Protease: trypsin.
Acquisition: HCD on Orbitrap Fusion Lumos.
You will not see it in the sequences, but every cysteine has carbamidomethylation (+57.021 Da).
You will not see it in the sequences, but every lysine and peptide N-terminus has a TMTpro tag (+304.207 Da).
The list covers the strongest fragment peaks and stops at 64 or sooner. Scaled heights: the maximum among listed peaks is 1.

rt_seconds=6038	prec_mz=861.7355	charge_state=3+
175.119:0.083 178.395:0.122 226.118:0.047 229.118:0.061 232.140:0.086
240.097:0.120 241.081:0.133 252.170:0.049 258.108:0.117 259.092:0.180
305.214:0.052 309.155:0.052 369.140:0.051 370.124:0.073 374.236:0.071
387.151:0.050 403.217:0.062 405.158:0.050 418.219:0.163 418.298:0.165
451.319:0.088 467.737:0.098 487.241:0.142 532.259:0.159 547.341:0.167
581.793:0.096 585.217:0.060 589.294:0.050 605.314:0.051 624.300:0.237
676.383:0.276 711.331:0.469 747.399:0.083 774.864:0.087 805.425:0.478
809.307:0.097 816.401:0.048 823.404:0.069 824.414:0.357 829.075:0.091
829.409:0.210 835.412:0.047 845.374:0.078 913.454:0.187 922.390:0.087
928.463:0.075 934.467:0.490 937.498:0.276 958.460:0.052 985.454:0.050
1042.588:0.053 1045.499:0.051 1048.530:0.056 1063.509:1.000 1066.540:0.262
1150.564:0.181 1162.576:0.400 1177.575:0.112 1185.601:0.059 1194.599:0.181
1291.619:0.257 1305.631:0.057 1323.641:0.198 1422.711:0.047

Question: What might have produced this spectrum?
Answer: IEEEEEVEQELLSHS[Phospho]WGR, probability 99%

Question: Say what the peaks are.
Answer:
y1 175.12
internal EV 229.12
y2 232.14
internal EQ-H2O 240.10
internal EE-H2O 241.08
internal EQ 258.11
internal EE 259.09
intact tag 305.21
internal EQE-H2O 369.14
internal EQE 387.15
y6++ 405.16
y3 418.22
b1 418.30
y4-H3PO4 487.24
b2 547.34
y4 585.22
y5-H3PO4 624.30
b3 676.38
y6-H3PO4 711.33
b4 805.43
y6 809.31
y7-H3PO4 824.41
parent-H3PO4+++ 829.08
parent-H3PO4+++ M+1 829.41
y7 922.39
b5 934.47
y8-H3PO4 937.50
b6-H2O 1045.50
b6 1063.51
y9-H3PO4 1066.54
b7 1162.58
y10-H3PO4 1194.60
b8 1291.62
y11-H3PO4 1323.64
y12-H3PO4 1422.71

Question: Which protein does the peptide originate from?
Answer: Inactive tyrosine-protein kinase PRAG1 (PRAG1, Q86YV5), residues 639 to 656.

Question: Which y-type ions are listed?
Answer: y1, y2, y3, y4, y6 and y7.